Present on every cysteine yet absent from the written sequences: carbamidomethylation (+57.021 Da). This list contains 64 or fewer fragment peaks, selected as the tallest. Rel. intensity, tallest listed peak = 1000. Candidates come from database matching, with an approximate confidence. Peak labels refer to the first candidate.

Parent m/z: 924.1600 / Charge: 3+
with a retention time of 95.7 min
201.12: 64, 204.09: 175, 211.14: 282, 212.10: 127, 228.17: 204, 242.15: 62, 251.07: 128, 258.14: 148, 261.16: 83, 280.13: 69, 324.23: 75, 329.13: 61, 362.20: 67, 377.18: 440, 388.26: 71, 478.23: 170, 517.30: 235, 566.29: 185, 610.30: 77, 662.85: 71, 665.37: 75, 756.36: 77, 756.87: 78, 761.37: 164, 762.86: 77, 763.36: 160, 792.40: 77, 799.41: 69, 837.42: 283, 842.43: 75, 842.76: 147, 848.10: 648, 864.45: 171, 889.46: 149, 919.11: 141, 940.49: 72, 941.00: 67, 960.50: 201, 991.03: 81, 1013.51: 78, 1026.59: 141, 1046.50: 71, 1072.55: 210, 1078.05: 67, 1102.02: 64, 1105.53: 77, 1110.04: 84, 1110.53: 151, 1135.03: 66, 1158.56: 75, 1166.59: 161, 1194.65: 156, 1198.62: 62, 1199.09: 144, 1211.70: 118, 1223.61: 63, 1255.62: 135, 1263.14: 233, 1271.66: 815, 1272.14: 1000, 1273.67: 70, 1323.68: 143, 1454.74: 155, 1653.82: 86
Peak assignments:
388.26  y3
517.30  y4
761.37  y6
889.46  y7
960.50  y8
610.30  y10++
1110.04  y18++
1166.59  y19++
1271.66  y21++
848.10  y21+++
228.17  b2
941.00  b16++
258.14  y2-NH3
1263.14  y21-NH3++
211.14  b2-NH3
324.23  internal-PLL
Hits:
1) VKPLLQVTRQEEEMQAKEDELQK isolated at M+1	85%
Modifications: none
Formula: C118H201N33O41S
Intensity explained: 36%
Bond coverage: 9 of 22
Protein match: Myosin-11 (MYH11, P35749)
Taxon: Homo sapiens
Observed mass: 2769.458 Da (M+1 peak)
Order taken from the database: V1-K2, P3-L4, Q6-E13, M14-Q15, E18-D19, L21-K23

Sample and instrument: Sample from Homo sapiens. Proteolytic enzyme: trypsin. Method used for fragmentation: HCD.